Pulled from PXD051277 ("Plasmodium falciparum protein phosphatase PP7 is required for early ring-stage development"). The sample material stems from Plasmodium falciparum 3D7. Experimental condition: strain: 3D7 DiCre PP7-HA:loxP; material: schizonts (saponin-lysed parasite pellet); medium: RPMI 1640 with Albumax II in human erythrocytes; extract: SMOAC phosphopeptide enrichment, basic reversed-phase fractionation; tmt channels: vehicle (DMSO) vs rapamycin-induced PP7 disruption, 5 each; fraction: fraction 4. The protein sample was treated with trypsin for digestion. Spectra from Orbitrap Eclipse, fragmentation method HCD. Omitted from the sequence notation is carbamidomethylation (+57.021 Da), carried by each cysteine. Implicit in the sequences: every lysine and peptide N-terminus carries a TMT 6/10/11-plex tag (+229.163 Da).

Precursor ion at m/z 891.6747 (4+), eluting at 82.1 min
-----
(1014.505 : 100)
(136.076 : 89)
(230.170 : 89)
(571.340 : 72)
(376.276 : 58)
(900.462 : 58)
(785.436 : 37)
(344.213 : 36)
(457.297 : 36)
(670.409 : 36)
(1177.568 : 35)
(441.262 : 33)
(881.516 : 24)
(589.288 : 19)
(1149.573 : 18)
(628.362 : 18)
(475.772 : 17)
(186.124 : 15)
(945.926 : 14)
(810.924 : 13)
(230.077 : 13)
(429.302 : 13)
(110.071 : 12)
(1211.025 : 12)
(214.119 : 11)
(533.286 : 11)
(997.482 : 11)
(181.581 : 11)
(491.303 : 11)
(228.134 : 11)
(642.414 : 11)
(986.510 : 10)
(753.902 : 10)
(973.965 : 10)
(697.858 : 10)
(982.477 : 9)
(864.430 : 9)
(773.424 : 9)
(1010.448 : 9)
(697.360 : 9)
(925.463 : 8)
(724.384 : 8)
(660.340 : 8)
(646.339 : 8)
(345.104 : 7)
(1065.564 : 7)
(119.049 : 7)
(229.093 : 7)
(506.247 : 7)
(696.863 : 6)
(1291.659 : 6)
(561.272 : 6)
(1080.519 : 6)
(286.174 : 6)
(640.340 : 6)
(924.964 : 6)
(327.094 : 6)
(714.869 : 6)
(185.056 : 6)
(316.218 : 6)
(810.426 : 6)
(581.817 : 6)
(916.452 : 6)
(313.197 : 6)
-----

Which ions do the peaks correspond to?
376.276 → y(1)
491.303 → y(2)
628.362 → y(3)
881.516 → y(5)
441.262 → y(5)(2+)
344.213 → b(1)
457.297 → b(2)
571.340 → b(3)
670.409 → b(4)
785.436 → b(5)
900.462 → b(6)
1014.505 → b(7)
1177.568 → b(8)
475.772 → y(6)-H3PO4(2+)
1065.564 → y(7)-H3PO4
533.286 → y(7)-H3PO4(2+)
696.863 → y(10)-H3PO4(2+)
810.426 → y(12)-H3PO4(2+)
997.482 → b(7)-NH3
316.218 → a(1)
429.302 → a(2)
642.414 → a(4)
986.510 → a(7)
1149.573 → a(8)
186.124 → int NV-CO
214.119 → int NV
228.134 → int IN
229.093 → int NN
230.077 → int DN
345.104 → int DDN
506.247 → int PRHD
110.071 → immonium H
136.076 → immonium Y
230.170 → whole tag
697.360 → y(10)-H3PO4(2+)+i
697.858 → y(10)-H3PO4(2+)+2i

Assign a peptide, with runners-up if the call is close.
NINVDDNYINVDNNNINVNDS(+79.97)PRHDK
Match probability: 99%